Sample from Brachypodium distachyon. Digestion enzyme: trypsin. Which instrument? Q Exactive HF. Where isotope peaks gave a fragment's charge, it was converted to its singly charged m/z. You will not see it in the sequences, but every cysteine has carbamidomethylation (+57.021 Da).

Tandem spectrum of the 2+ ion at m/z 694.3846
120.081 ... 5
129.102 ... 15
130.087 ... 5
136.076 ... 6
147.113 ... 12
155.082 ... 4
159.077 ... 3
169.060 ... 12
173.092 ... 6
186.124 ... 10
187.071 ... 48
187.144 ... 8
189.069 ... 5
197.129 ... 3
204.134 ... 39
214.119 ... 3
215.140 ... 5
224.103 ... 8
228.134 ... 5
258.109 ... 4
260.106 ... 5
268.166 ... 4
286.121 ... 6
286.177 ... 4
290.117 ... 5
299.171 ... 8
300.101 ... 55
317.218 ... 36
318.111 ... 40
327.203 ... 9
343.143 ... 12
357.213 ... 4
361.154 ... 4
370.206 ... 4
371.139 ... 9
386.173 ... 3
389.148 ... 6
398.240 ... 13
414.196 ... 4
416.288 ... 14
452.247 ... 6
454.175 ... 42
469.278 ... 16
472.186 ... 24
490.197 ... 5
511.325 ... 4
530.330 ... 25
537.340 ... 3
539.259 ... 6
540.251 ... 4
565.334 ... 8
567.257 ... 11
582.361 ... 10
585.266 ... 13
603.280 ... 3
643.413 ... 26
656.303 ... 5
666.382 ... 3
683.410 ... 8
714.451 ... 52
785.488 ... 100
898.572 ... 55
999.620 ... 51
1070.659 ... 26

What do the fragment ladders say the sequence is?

The precursor ion (m/z 694.3846, charge 2+) has a neutral mass of 1386.755 Da.

y ions read from the C-terminal end; the starting point is water plus a proton (19.018):
y1 147.113: +128.095 = K
y2 204.134: +57.021 = G
y3 317.218: +113.084 = L/I
y4 416.288: +99.070 = V
y5 530.330: +114.042 = N
y6 643.413: +113.083 = L/I
y7 714.451: +71.038 = A
y8 785.488: +71.037 = A
y9 898.572: +113.084 = L/I
y10 999.620: +101.048 = T
y11 1070.659: +71.039 = A
From the last y ion up to MH+: 317.10 = a gap that could be M + W

Beginning at a proton (1.007), read the b ions from the N-terminus:
b? 187.071: +186.064 = a gap that could be W, or A + D, or E + G
b? 318.111: +131.040 = M
b? 389.148: +71.037 = A
b? 490.197: +101.049 = T
b? 603.280: +113.083 = L/I

Putting the steps together: (186.064 Da)MATLAALNVLGK. This is not a full sequence. I and L are not distinguished.

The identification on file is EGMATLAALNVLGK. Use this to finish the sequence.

- EG: calculated 186.064, observed 186.064
Total: 1386.754 Da calculated, 1386.755 Da from the precursor.

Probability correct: 99%
Fragment annotation:
y8+ 785.488
y9+ 898.572
b3-H2O+ 300.101
y7+ 714.451
y10+ 999.620
b2+ 187.071
b3+ 318.111
y2+ 204.134
y3+ 317.218
y6+ 643.413
y11+ 1070.659
y5+ 530.330
b5-H2O+ 472.186
y1-H2O+ 129.102
y4+ 416.288
b6-H2O+ 585.266
int ALNV 398.240
b2-H2O+ 169.060
y1+ 147.113
y2-H2O+ 186.124
b4-H2O+ 371.139
int LNV 327.203
int TL-CO 187.144
int ALN 299.171
int AT 173.092
b4+ 389.148
a3+ 290.117
int GM 189.069
int TL 215.140
int LN 228.134
b5+ 490.197
b7-H2O+ 656.303
int GMA 260.106
y1-NH3+ 130.087
int ATL-H2O 268.166
int AT-H2O 155.082
a4+ 361.154
int ATL 286.177
int ATLA 357.213
int AALN 370.206
b6+ 603.280
int NV 214.119
int TL-H2O 197.129
a2+ 159.077